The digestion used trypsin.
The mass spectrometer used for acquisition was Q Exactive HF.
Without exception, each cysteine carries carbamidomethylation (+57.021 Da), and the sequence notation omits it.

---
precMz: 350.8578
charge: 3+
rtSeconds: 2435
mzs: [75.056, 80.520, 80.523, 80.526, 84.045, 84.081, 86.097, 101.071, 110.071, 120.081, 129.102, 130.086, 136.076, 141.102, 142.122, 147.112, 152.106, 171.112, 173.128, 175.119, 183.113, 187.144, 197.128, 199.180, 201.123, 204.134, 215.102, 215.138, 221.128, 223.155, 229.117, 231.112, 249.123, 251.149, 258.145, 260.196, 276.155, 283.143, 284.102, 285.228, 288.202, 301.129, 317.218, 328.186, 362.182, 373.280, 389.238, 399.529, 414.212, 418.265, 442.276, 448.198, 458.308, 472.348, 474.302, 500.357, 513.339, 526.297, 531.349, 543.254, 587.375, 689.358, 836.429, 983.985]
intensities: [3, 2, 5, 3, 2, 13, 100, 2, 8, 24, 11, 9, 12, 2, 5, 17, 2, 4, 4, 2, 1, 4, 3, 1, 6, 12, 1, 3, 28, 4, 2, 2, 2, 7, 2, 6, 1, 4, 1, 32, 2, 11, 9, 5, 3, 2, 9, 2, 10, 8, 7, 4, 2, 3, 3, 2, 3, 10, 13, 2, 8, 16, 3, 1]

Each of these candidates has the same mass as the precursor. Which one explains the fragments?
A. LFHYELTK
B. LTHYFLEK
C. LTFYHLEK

LTFYHLEK (C).

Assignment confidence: confident, 99%
Fragment annotation: 84.045 (immonium E-18); 84.081 (immonium K-17); 86.097 (immonium L/I); 110.071 (immonium H); 120.081 (immonium F); 129.102 (y1-18); 130.086 (y1-17); 136.076 (immonium Y); 147.112 (y1); 187.144 (a2); 197.128 (b2-18); 215.138 (b2); 221.128 (TF-28 internal); 223.155 (HL-28 internal); 231.112 (TF-18 internal); 249.123 (TF internal); 251.149 (HL internal); 258.145 (y2-18); 276.155 (y2); 301.129 (YH internal); 389.238 (y3); 414.212 (YHL internal); 448.198 (FYH internal); 526.297 (y4); 543.254 (YHLE internal); 689.358 (y5); 836.429 (y6)